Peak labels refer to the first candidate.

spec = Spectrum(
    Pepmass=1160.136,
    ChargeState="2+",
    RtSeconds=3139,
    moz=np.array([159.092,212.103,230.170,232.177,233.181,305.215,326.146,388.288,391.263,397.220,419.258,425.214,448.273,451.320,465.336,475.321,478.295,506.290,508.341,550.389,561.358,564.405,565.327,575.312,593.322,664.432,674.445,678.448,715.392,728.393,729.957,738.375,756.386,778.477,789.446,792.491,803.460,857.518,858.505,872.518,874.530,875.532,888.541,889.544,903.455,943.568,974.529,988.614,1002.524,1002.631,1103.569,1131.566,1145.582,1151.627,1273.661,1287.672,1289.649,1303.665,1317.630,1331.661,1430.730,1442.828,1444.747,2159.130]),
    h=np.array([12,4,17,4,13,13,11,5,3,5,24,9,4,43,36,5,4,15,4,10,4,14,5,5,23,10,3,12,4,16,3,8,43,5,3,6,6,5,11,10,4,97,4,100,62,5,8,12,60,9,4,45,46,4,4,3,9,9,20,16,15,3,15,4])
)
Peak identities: 159.09 W immonium, 212.10 internal PN, 305.22 cleaved tag, 326.15 internal PNN, 391.26 a1+, 419.26 b1+, 425.21 internal PNNV, 451.32 y1+, 478.30 a2+, 506.29 b2+, 550.39 y2+, 565.33 a3+, 575.31 b3-H2O+, 593.32 b3+, 664.43 y3+, 728.39 a4+, 738.38 b4-H2O+, 756.39 b4+, 778.48 y4+, 858.51 y5-NH3+, 875.53 y5+, 903.46 b5+, 974.53 a6+, 988.61 y6+, 1002.52 b6+, 1145.58 b7+, 1151.63 parent-NH3++, 1303.67 a8+, 1331.66 b8+, 1444.75 b9+
Assignment: [TMTpro]-NSSYFVE[Methyl]WIPNNVK[TMTpro]
Match confidence: probable
Molecular formula: C96[13C]14H165N21[15N]4O29 | Intensity explained: 60% | Cleavages seen: 13 of 13 | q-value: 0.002

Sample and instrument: Organism(s): Homo sapiens. Proteins were subjected to digestion with trypsin. Fragment spectra were generated by HCD and measured on Q Exactive HF.